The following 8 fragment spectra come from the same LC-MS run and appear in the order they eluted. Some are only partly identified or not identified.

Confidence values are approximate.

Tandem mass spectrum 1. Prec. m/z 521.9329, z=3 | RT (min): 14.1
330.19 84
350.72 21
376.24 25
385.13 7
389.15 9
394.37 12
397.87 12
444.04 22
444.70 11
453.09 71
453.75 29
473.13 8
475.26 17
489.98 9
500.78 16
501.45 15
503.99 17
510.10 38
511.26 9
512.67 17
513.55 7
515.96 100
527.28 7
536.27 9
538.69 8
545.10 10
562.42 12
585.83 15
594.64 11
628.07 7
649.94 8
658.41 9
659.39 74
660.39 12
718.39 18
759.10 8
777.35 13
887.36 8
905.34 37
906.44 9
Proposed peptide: EHHGNAMQPSVK(+229.16), favoured, 75%; else anything else, outside chance, 25%
Peak identities: [(330.19, "y4++"), (376.24, "y1"), (389.15, "b7++"), (394.37, "y5++"), (453.09, "b8++"), (475.26, "y2"), (515.96, "precursor-H2O+++"), (536.27, "b10-H2O++"), (545.10, "b10++"), (562.42, "y3"), (585.83, "b11-H2O++"), (594.64, "b11++"), (659.39, "y4"), (660.39, "y4 M+1"), (777.35, "b7"), (887.36, "b8-H2O"), (905.34, "b8"), (906.44, "b8 M+1")]

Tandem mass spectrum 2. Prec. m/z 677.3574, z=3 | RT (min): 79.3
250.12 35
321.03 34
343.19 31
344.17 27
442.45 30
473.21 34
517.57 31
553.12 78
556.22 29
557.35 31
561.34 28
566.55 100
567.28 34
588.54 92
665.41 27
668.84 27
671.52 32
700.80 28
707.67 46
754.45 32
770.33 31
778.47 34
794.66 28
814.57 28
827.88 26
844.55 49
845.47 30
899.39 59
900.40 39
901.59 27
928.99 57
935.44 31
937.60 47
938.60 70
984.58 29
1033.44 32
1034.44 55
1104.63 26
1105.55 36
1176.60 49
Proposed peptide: (+229.16)-EDSLTC(+57.02)VAATTFQ(+0.98)K(+229.16), outside chance, 25%; else (+229.16)-EDSLTC(+57.02)VAATTFQK(+229.16) selected as M+1, outside chance, 20%; else anything else, uncertain, 55%
The extra dalton could be deamidation or an isotope peak.
Peak identities (best match): [(517.57, "b7++"), (553.12, "b8++"), (561.34, "b3"), (671.52, "precursor-H2O+++"), (754.45, "b12-H2O++"), (935.44, "b6"), (1034.44, "b7"), (1105.55, "b8"), (1176.60, "b9")]

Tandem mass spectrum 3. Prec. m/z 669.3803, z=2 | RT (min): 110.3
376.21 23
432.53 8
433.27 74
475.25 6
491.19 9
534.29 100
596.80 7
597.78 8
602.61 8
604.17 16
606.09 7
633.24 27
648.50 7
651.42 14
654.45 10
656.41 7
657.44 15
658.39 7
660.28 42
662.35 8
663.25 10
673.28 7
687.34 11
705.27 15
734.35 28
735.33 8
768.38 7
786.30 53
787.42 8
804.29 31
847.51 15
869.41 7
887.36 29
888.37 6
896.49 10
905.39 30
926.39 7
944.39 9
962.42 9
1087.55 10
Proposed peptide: EDFVLTVTGK(+229.16), secure, 99%
PTMs: a TMT 6/10/11-plex tag on K10; Chemical formula: C58[13C]4H101N12[15N]O19
Peak identities: [(376.21, "y1"), (433.27, "y2"), (491.19, "b4"), (534.29, "y3"), (604.17, "b5"), (633.24, "y4"), (660.28, "precursor-H2O++"), (687.34, "b6-H2O"), (705.27, "b6"), (734.35, "y5"), (735.33, "y5 M+1"), (786.30, "b7-H2O"), (787.42, "b7-H2O M+1"), (804.29, "b7"), (847.51, "y6"), (887.36, "b8-H2O"), (888.37, "b8-H2O M+1"), (905.39, "b8"), (944.39, "b9-H2O"), (962.42, "b9")]

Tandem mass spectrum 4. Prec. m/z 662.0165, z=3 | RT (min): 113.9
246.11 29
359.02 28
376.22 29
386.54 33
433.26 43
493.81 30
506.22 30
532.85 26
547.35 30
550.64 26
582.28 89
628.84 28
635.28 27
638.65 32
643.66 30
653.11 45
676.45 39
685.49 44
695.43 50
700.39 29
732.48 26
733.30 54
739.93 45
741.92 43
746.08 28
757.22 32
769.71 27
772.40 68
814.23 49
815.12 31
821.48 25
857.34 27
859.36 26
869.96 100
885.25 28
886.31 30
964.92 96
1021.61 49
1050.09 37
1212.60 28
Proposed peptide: K(+229.16)QELEEILHEMEAR, secure, 98%
PTMs: a TMT 6/10/11-plex tag on K1; Chemical formula: C82[13C]4H143N22[15N]O28S
Peak identities: [(246.11, "y2"), (493.81, "b6++ or b10+++"), (506.22, "y4"), (550.64, "b7++"), (628.84, "y10++"), (635.28, "y5"), (685.49, "y11++"), (700.39, "a4"), (739.93, "b10++"), (772.40, "y6"), (814.23, "y13++"), (857.34, "b5"), (869.96, "b12++"), (885.25, "y7"), (1212.60, "b8")]

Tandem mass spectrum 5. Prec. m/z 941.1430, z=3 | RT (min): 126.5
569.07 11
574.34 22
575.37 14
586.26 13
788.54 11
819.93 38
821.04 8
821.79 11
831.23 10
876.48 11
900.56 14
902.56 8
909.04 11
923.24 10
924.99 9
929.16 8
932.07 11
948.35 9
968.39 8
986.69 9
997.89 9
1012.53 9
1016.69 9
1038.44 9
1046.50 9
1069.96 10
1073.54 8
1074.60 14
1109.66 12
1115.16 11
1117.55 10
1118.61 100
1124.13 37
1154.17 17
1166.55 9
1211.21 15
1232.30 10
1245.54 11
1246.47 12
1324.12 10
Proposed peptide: SEIANAPDGAGSLPC(+57.02)TELPHDLSLK(+229.16), probable, 90%
PTMs: carbamidomethylation on C15 and a TMT 6/10/11-plex tag on K25; Chemical formula: C118[13C]4H198N31[15N]O42S
Peak identities: [(586.26, "b6"), (819.93, "y12++"), (876.48, "y13++"), (932.07, "b19-H2O++"), (1012.53, "y17++"), (1038.44, "y7"), (1069.96, "y18++"), (1118.61, "y19++"), (1154.17, "y20++"), (1211.21, "y21++")]

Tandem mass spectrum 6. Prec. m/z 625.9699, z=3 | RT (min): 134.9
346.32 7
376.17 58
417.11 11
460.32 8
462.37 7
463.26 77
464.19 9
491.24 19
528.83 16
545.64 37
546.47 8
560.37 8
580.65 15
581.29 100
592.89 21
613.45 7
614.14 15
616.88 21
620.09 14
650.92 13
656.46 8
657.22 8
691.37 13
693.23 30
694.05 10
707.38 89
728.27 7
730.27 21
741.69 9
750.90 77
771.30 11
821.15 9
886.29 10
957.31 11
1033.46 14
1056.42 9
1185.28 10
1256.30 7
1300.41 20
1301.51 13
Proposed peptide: TC(+57.02)GFDFTGAVEDISK(+229.16), secure, 99%
PTMs: carbamidomethylation on C2 and a TMT 6/10/11-plex tag on K15; Chemical formula: C79[13C]4H127N18[15N]O28S
Peak identities: [(346.32, "y4++"), (376.17, "y1"), (460.32, "y6++"), (463.26, "y2"), (464.19, "y2 M+1"), (528.83, "b10++"), (581.29, "b5"), (620.09, "precursor-H2O+++"), (650.92, "b12++"), (691.37, "y4"), (707.38, "b13++"), (728.27, "b6"), (741.69, "b14-H2O++"), (750.90, "b14++"), (886.29, "b8"), (957.31, "b9"), (1056.42, "b10"), (1300.41, "b12"), (1301.51, "b12 M+1")]

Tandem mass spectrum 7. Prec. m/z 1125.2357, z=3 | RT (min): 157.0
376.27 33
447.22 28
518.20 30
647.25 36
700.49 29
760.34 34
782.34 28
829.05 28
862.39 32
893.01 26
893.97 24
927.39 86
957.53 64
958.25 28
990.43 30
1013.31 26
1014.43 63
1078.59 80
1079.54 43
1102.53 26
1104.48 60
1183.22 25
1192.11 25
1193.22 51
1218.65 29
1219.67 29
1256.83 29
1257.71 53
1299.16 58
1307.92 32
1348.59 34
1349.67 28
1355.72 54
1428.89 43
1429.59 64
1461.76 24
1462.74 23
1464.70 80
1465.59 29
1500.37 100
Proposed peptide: (+229.16)-SFPSYYTSHVQ(+0.98)EEQIEVEETIEAAK(+229.16), outside chance, 35%; else (+229.16)-SFPSYYTSHVQEEQ(+0.98)IEVEETIEAAK(+229.16), outside chance, 20%; else (+229.16)-SFPSYYTSHVQEEQIEVEETIEAAK(+229.16) selected as M+1, outside chance, 10%; else anything else, outside chance, 35%
Peak identities (best match): [(376.27, "y1"), (447.22, "y2"), (518.20, "y3"), (647.25, "y4"), (760.34, "y5"), (829.05, "b12++"), (957.53, "b14++"), (990.43, "y7"), (1014.43, "b15++"), (1078.59, "b16++"), (1102.53, "y8-NH3"), (1218.65, "y9"), (1256.83, "b19++"), (1307.92, "b20++"), (1428.89, "b22++")]

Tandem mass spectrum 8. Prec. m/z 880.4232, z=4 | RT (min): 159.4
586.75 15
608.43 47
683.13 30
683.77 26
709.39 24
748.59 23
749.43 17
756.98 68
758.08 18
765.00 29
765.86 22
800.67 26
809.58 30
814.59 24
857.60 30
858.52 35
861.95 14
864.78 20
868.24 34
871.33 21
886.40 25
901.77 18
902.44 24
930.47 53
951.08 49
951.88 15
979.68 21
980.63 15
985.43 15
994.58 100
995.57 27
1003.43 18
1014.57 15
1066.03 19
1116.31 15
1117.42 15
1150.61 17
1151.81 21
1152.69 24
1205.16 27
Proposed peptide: (+229.16)-ATLDEEDLVDSLSEGDAYPNGLQVN(+0.98)FHSPR, outside chance, 30%; else (+229.16)-ATLDEEDLVDSLSEGDAYPN(+0.98)GLQVNFHSPR, outside chance, 25%; else (+229.16)-ATLDEEDLVDSLSEGDAYPNGLQ(+0.98)VNFHSPR, outside chance, 15%; else (+229.16)-ATLDEEDLVDSLSEGDAYPNGLQVNFHSPR selected as M+1, outside chance, 10%; else anything else, outside chance, 20%
Peak identities (best match): [(608.43, "b9++"), (857.60, "y7"), (858.52, "y15++"), (902.44, "b15++"), (951.08, "b16-H2O++ or y17++"), (985.43, "y8"), (1003.43, "b7"), (1152.69, "y21++")]

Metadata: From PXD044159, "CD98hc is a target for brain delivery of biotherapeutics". Taxon: Homo sapiens. Protease: trypsin. Spectra were recorded on Orbitrap Fusion using CID fragmentation. Fragment tolerance: 0.5 m/z.